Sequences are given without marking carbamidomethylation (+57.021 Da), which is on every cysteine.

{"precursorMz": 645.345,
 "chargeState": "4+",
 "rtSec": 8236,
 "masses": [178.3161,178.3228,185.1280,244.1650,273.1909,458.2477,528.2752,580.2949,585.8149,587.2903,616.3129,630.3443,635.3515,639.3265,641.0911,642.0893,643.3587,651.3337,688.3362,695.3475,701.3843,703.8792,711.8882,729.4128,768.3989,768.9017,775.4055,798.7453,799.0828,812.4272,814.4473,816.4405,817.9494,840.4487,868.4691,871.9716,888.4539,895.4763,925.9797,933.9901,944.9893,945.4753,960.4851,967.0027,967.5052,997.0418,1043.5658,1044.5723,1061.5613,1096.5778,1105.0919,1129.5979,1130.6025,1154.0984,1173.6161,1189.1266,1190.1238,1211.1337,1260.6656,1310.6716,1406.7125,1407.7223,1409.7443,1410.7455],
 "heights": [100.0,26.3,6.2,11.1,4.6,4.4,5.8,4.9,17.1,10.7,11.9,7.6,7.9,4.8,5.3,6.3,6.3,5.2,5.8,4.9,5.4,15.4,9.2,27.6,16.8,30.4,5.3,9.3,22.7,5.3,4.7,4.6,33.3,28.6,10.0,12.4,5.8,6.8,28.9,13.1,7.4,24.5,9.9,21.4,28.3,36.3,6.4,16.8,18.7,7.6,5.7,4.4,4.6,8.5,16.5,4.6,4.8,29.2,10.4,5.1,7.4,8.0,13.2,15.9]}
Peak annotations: 185.13: b2, 273.19: c3, 458.25: z4, 585.81: z11++, 587.29: z5, 635.35: z12++, 641.09: precursor-NH3++++, 643.36: y12++, 688.34: z6, 703.88: z13++, 711.89: y13++, 729.41: c7, 768.40: z14++, 768.90: z14++ M+1, 798.75: y22+++, 799.08: y22+++ M+1, 817.95: c15++, 868.47: y16++, 888.45: z8, 925.98: z17++, 933.99: y17++, 945.48: z9, 997.04: c19++, 1043.57: c10-H, 1044.57: c10, 1061.56: c20++, 1096.58: z20++, 1154.10: z21++, 1173.62: c11, 1211.13: c23++, 1310.67: c12, 1409.74: c13, 1410.75: c13 M+1
Likeliest peptide: LAADVLEMIAEHVKPGVTTEALDR (near certain, 99%)
Elemental formula: C112H188N30O37S; Bonds covered: 15 of 23

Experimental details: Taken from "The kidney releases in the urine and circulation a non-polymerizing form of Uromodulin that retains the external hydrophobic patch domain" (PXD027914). Sample conditions: organism: Homo sapiens; method: Orbitrap Fusion Lumos, trypsin digest, EThcD. Digest: trypsin. The experiment used EThcD for fragmentation.